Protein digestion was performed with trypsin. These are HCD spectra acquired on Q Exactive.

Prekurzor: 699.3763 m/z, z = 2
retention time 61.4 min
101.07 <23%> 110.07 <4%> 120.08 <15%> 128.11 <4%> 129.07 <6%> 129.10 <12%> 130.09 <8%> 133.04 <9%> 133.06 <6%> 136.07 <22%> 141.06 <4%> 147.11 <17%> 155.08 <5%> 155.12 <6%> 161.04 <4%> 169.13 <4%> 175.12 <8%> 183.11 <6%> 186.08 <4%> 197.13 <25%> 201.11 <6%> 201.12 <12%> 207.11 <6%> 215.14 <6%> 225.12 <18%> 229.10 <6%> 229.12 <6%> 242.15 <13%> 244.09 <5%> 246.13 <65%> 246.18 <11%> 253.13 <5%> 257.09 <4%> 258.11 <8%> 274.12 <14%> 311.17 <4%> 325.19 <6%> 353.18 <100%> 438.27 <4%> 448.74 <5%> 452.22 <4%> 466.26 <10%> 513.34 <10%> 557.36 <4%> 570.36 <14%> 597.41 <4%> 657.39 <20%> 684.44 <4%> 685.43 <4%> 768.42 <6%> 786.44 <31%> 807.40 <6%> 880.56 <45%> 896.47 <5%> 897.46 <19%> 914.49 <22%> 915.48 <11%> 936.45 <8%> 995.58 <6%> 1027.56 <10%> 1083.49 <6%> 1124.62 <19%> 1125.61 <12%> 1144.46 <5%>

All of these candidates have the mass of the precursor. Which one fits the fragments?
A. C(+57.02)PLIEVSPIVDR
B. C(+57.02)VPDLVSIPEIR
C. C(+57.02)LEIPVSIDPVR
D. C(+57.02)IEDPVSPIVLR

D
b and y ions that find a matching peak: 4 for A, 1 for B, 4 for C and 7 for D.

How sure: high, 99%
Identified fragments:
133.04: a1
175.12: y1
246.13: a2
274.12: b2
597.41: y5
684.44: y6
880.56: y8
995.58: y9
1124.62: y10